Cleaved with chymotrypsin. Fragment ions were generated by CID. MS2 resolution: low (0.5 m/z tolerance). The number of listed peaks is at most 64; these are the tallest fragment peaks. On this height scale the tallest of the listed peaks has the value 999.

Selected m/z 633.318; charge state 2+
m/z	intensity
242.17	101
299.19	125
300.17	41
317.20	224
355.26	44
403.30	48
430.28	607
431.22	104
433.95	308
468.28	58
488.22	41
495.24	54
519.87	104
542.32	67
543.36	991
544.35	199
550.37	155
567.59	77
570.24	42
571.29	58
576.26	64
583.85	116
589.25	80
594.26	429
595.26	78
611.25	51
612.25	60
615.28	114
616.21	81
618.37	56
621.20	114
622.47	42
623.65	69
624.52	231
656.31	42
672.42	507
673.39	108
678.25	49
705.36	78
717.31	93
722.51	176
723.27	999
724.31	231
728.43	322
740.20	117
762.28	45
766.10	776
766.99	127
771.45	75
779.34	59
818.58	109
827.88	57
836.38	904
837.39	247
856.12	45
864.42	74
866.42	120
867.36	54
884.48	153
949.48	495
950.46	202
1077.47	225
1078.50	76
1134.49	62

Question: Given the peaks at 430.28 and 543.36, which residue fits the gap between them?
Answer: The interval measures 113.08 and matches leucine or isoleucine (L/I), residue mass 113.08.

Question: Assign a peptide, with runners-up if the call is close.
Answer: YSDEVEIIQGL 0.99

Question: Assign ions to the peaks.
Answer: y3-H2O = 299.19, y3 = 317.20, y4 = 430.28, y4 isotope = 431.22, b4 = 495.24, y5 = 543.36, y5 isotope = 544.35, b5-H2O = 576.26, b5 = 594.26, b5 isotope = 595.26, parent-H2O^2+ = 624.52, y6 = 672.42, y6 isotope = 673.39, b6-H2O = 705.36, b6 = 723.27, b6 isotope = 724.31, y7 = 771.45, b7 = 836.38, b7 isotope = 837.39, b8 = 949.48, b8 isotope = 950.46, b9 = 1077.47, b9 isotope = 1078.50, b10 = 1134.49

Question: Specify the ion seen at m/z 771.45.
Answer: m/z 771.45 = y7; the last 7 residues (VEIIQGL), charge 1+.

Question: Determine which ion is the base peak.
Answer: m/z 723.27 corresponds to b6, i.e. the first 6 residues (YSDEVE), charge 1+.